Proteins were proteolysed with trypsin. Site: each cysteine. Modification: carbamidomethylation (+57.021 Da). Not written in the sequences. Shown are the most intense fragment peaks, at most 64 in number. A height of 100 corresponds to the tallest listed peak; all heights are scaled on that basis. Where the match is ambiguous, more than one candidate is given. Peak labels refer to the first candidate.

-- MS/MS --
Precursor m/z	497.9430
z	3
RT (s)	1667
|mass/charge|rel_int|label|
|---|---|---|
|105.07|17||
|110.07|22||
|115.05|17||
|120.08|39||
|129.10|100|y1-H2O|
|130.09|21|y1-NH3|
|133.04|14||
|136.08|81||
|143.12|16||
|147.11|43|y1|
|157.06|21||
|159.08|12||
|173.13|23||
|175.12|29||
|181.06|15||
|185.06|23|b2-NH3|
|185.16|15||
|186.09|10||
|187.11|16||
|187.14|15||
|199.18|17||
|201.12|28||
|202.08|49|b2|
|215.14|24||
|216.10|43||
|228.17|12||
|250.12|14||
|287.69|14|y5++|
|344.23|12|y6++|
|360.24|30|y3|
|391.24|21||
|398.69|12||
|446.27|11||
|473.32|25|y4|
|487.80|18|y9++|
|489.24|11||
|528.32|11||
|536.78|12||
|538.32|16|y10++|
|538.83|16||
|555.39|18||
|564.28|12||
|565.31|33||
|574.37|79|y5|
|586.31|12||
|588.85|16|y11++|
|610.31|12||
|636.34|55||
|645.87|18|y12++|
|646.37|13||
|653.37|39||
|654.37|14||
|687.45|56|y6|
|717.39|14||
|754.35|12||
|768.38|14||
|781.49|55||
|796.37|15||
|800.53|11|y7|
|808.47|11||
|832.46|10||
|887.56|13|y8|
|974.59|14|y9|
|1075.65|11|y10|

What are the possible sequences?
SNNTTSSIITIGRK 0.99

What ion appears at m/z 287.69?
The signal at m/z 287.69 corresponds to y5++, namely the last 5 residues (TIGRK), charge 2+.